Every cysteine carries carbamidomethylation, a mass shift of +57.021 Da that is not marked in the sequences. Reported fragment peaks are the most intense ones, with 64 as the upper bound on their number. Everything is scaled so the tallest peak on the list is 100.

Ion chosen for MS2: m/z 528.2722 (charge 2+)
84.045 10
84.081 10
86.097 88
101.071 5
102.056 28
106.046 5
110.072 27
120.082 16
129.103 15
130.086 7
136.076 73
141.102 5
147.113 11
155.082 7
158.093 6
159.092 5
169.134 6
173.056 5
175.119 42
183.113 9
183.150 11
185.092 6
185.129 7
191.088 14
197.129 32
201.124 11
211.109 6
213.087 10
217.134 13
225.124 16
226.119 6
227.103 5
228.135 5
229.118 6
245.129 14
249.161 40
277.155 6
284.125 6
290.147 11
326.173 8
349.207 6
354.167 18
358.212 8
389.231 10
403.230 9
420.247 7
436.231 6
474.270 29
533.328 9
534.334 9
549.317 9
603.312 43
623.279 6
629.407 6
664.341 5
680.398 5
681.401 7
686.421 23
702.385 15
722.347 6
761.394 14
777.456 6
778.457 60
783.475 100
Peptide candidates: {"(-17.03)-QIEVEAIDR": "very high"}
Mods: cyclisation to pyroglutamate on the N-terminus
Chemical formula: C45H74N12O17
Calculated mass: 1054.5295 Da
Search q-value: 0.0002
Source protein: Bacterioferritin (bfr, A0ABY3Z9L6)
Species: Streptomyces rimosus
Order taken from the database: Q1-I2
Peak labels: 84.045: a1, 86.097: imm L/I, 101.071: imm Q, 102.056: imm E, 158.093: y1-NH3, 175.119: y1, 197.129: a2, 225.124: b2, 290.147: y2, 326.173: a3, 354.167: b3, 403.230: y3, 474.270: y4, 603.312: y5, 702.385: y6

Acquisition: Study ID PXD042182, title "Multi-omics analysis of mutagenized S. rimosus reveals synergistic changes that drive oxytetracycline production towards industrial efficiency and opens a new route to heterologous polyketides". The sample was prepared from Streptomyces rimosus subsp. rimosus. Conditions of this sample: material: cells. Digestion enzyme: trypsin. Instrument: Q Exactive HF. Peaks come from MaxQuant's processed lists, in which most multiply charged fragments are given as 1+.